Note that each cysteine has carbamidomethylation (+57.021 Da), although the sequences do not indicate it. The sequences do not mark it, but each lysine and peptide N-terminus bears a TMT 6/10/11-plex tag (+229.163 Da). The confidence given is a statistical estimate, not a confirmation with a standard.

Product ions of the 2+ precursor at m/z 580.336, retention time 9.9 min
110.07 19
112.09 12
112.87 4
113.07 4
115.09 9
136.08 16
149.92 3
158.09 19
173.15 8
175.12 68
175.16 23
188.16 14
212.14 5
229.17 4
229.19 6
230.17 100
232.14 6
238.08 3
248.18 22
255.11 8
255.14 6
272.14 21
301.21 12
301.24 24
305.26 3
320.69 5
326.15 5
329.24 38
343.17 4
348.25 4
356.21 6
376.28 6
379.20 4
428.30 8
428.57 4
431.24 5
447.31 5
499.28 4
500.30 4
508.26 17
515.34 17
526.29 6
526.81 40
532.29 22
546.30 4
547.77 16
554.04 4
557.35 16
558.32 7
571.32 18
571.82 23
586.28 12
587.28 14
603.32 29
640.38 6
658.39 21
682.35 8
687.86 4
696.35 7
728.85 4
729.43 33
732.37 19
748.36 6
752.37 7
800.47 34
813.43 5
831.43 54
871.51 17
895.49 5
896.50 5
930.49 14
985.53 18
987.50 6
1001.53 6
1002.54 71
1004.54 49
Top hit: VVETAAANR, almost certain, 99%
Modifications: only the fixed ones
Calculated monoisotopic mass: 1158.6560 Da
Share of listed intensity explained: 49%
From protein: Glycoside hydrolase family 97 protein (D0Y83_09705, A0A5P6NC21)
Species: Qipengyuania flava
Precursor neutral mass: 1158.657 Da
Order not shown by the fragments: none
Peak identities: imm R-NH3 (112.09), y1-NH3+ (158.09), y1+ (175.12), tag ion (230.17), y2-NH3+ (272.14), a1+ (301.24), b1+ (329.24), y3-NH3+ (343.17), b2+ (428.30), y4+ (431.24), b3+ (557.35), prec-H2O++ (571.32), prec-NH3++ (571.82), y6+ (603.32), b4+ (658.39), b5+ (729.43), y7+ (732.37), b6+ (800.47), y8-H2O+ (813.43), y8+ (831.43), b7+ (871.51)

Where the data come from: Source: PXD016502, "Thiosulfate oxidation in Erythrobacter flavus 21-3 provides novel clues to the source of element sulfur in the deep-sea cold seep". The sample was prepared from Qipengyuania flava. Cells lysed in 8 M urea with sonication, reduced, alkylated and digested with trypsin; TMT labelled; high-pH reversed-phase fractionation into 18 fractions; nanoLC-MS/MS on a Q Exactive Plus with an EASY-nLC 1000. Experimental condition: strain: 21-3; genome: CP032228; material: cells; genotype: wild type; medium: 2216E marine broth in artificial seawater. Digestion enzyme: trypsin. Which instrument and fragmentation? Q Exactive Plus and HCD.